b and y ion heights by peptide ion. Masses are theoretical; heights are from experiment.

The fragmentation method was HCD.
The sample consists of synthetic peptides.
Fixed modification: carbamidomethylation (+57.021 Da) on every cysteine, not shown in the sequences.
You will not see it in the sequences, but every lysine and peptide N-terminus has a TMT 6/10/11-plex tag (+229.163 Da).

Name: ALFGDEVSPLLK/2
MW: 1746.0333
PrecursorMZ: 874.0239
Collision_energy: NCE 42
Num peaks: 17
301.207 100 b1
376.276 50 y1
414.291 45 b2
489.360 19 y2
561.360 12 b3
602.444 3 y3
618.381 4 b4
699.497 22 y4
733.408 27 b5
786.529 10 y5
862.451 20 b6
885.597 2 y6
961.519 7 b7
1014.640 2 y7
1048.551 6 b8
1186.688 1 y9
1258.688 1 b10

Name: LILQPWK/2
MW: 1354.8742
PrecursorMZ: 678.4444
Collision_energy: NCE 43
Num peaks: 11
343.254 100 b1
376.276 53 y1
456.338 76 b2
562.355 21 y2
569.422 47 b3
659.408 97 y3
697.481 32 b4
787.466 6 y4
900.550 9 y5
980.613 1 b6
1013.635 5 y6

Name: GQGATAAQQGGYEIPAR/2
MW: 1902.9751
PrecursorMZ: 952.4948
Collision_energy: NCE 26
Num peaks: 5
343.209 100 y3
456.293 100 y4
543.309 33 b4
1448.697 67 b13
1561.781 67 b14

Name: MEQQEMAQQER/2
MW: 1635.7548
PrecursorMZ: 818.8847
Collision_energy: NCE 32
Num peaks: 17
175.119 100 y1
304.162 22 y2
361.211 37 b1
490.253 54 b2
618.312 26 b3
631.316 13 y5
746.370 21 b4
762.356 41 y6
875.413 61 b5
891.399 22 y7
1006.453 43 b6
1019.457 28 y8
1077.491 48 b7
1147.516 39 y9
1205.549 33 b8
1276.559 54 y10
1462.650 39 b10

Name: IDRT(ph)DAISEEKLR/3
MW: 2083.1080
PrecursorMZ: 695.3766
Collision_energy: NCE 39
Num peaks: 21
175.119 100 y1
288.203 9 y2
307.695 21 b3++
323.234 20 y3++
343.254 25 b1
387.755 36 y4++
398.202 13 b4++
455.715 48 b5++
458.281 75 b2
491.234 10 b6++
495.793 13 y6++
552.335 7 y7++
587.853 86 y8++
614.382 11 b3
645.367 23 y9++
645.461 11 y3
813.924 15 y11++
990.578 36 y6
1103.662 13 y7
1174.699 30 y8
1289.726 12 y9

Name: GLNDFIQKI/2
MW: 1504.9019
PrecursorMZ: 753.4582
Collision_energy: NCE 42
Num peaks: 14
287.192 34 b1
400.276 18 b2
489.360 24 y2
514.319 17 b3
617.418 26 y3
629.346 100 b4
687.911 4 b8++
730.502 9 y4
776.414 39 b5
877.571 12 y5
889.498 18 b6
992.598 3 y6
1017.557 11 b7
1106.641 4 y7

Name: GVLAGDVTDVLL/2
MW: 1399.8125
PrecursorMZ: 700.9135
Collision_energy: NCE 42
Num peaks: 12
132.102 2 y1
245.186 8 y2
287.192 4 b1
386.260 19 b2
499.344 34 b3
570.381 23 b4
627.403 12 b5
742.430 100 b6
841.498 11 b7
942.546 3 b8
1057.573 34 b9
1156.641 1 b10

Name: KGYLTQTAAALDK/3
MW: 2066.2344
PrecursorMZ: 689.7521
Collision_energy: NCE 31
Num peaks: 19
376.276 50 y1
404.260 8 b3++
460.802 17 b4++
491.303 42 y2
511.326 25 b5++
575.355 58 b6++
604.387 50 y3
625.879 75 b7++
661.398 100 b8++
675.424 67 y4
696.916 92 b9++
732.435 83 b10++
746.461 58 y5
788.977 17 b11++
817.498 33 y6
846.490 33 b12++
918.546 25 y7
1046.604 8 y8
1147.652 8 y9

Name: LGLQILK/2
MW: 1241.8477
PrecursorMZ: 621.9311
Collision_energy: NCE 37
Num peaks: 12
343.254 67 b1
376.276 87 y1
400.276 52 b2
489.360 80 y2
513.360 56 b3
602.444 55 y3
641.418 100 b4
730.502 46 y4
754.502 66 b5
843.586 20 y5
867.586 40 b6
900.608 91 y6

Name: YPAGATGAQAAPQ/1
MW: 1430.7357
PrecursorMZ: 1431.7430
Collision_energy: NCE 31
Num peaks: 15
244.129 15 y2
315.166 3 y3
393.234 72 b1
490.286 9 b2
561.323 22 b3
618.345 18 b4
689.382 34 b5
790.430 28 b6
847.451 26 b7
918.488 43 b8
1039.517 15 y12
1046.547 74 b9
1117.584 94 b10
1188.621 100 b11
1285.674 2 b12

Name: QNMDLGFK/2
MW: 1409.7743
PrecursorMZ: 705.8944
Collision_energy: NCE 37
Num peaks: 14
358.229 38 b1
376.276 55 y1
472.272 35 b2
523.344 18 y2
580.366 42 y3
603.312 17 b3
693.450 65 y4
718.339 100 b4
808.477 20 y5
831.423 22 b5
888.445 22 b6
939.517 11 y6
1035.513 20 b7
1053.560 31 y7

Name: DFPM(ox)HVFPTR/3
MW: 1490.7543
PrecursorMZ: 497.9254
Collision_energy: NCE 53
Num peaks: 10
175.119 32 y1
276.167 4 y2
345.197 100 b1
373.219 14 y3
492.266 73 b2
520.288 15 y4
589.318 19 b3
619.356 9 y5
736.354 1 b4
756.415 1 y6